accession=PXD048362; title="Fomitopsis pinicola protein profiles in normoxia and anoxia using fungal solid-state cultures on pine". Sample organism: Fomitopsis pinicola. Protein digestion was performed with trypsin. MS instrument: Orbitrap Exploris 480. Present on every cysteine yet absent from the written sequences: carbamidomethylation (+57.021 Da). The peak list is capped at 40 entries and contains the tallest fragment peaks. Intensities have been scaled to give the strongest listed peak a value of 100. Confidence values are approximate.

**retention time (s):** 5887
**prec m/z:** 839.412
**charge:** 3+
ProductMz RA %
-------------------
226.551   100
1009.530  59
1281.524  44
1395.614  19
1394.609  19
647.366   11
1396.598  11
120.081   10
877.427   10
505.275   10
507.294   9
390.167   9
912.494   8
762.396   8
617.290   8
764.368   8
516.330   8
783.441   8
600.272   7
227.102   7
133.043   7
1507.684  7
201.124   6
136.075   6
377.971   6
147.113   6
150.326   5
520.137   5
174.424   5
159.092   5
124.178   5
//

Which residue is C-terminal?
That is lysine (K).

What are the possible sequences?
RVFIMDDCEDLIPEYLNFVK
Assignment confidence: 0.99

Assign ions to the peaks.
| m/z | ion |
|---|---|
| 120.081 | immonium F |
| 133.043 | immonium C(cam) |
| 136.075 | immonium Y |
| 147.113 | y1 |
| 227.102 | int. PE |
| 390.167 | int. PEY |
| 505.275 | y8^2+ |
| 507.294 | y4 |
| 516.330 | b4 |
| 520.137 | int. DDCE |
| 617.290 | int. PEYLN |
| 647.366 | b5 |
| 762.396 | b6 |
| 783.441 | y6 |
| 877.427 | b7 |
| 912.494 | y7 |
| 1009.530 | y8 |
| 1281.524 | b10 |
| 1394.609 | b11 |
| 1395.614 | b11 13C |
| 1507.684 | b12 |

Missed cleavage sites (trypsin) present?
1: after R1.

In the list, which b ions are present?
b4, b5, b6, b7, b10, b11 and b12.

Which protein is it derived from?
Heat shock protein 90 (DAEQUDRAFT_751583, A0A165P4S0, Daedalea quercina), residues 336 to 355; number of other genes with the same peptide: 1.